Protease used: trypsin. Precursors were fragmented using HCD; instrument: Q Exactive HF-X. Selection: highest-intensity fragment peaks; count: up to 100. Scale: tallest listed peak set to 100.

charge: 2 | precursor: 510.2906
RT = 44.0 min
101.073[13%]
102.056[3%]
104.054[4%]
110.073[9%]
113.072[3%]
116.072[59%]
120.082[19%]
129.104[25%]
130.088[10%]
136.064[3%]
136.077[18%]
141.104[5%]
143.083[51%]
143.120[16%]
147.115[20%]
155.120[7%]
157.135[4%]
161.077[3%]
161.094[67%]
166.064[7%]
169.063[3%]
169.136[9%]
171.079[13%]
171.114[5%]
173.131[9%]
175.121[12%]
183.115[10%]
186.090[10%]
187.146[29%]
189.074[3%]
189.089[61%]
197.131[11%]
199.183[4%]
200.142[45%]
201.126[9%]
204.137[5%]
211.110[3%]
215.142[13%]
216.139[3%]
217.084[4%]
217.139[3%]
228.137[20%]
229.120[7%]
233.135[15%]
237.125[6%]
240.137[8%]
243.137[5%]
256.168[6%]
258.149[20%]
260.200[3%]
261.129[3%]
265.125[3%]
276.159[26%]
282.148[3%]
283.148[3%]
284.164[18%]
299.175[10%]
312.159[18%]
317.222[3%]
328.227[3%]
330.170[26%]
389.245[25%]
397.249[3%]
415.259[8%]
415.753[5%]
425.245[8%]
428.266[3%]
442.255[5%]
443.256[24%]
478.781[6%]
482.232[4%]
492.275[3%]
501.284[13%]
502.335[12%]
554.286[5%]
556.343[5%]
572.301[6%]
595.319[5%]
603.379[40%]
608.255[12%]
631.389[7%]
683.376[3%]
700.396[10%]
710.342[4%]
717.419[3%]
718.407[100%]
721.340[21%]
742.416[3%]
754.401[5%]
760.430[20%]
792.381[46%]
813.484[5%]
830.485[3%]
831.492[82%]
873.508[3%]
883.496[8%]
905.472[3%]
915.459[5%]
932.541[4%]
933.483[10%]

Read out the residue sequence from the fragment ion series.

A precursor at m/z 510.2906 with charge 2+ means a neutral mass of 1018.567 Da.

The y-ion series, read from the C-terminus, with a start of 19.018 (water plus a proton):
y1 147.115: +128.097 = K
y2 276.159: +129.044 = E
y3 389.245: +113.086 = L/I
y4 502.335: +113.090 = L/I
y5 603.379: +101.044 = T
y6 718.407: +115.028 = D
y7 831.492: +113.085 = L/I
y8 932.541: +101.049 = T
How far from the last y ion to MH+? 87.03 = S

Result: STIDTLIEK, 1018.555 Da (calculated). The ladders do not distinguish L from I.

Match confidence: very high
Annotated peaks:
ion	m/z
E immonium	102.06
y1-H2O	129.10
y1-NH3	130.09
y1	147.12
a2	161.09
b2-H2O	171.08
b2	189.09
y2-H2O	258.15
y2	276.16
b3-H2O	284.16
int(TID-H2O)	312.16
int(TLI)	328.23
int(TID)	330.17
y3	389.25
int(IDTL)	443.26
p-H2O(2+)	501.28
y4	502.34
y5	603.38
y6-H2O	700.40
y6	718.41
y7-H2O	813.48
y7	831.49
y8	932.54